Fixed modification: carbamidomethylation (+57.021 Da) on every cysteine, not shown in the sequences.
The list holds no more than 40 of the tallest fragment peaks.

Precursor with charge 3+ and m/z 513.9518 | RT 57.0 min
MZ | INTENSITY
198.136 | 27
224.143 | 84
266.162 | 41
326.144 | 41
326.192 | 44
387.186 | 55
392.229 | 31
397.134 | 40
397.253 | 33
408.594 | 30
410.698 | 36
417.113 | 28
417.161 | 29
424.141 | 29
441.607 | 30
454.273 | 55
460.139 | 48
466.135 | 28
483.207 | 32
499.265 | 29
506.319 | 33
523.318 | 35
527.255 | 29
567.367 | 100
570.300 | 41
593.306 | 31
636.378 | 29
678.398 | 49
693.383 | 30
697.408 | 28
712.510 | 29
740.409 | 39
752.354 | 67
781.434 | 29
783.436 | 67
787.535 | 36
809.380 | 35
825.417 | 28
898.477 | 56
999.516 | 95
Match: QLVSLTDSELGLHK (90%)
Modified residues: none | Chemical formula: C67H114N18O23 | Calculated monoisotopic mass: 1538.8304 Da | Precursor error: +2.0 ppm | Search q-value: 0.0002 | Source protein: LRRCT domain-containing protein (A0A8D0CR31) | Location: 316-329 | Precursor neutral mass: 1538.834 Da
Annotated peaks:
b2-H2O: 224.143
y2-H2O: 266.162
y7²⁺: 392.229
y3: 397.253
y4: 454.273
b5-H2O: 523.318
y5: 567.367
y6-H2O: 678.398
y7: 783.436
y8: 898.477
y9: 999.516

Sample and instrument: The protease here was trypsin. Acquired on timsTOF Pro.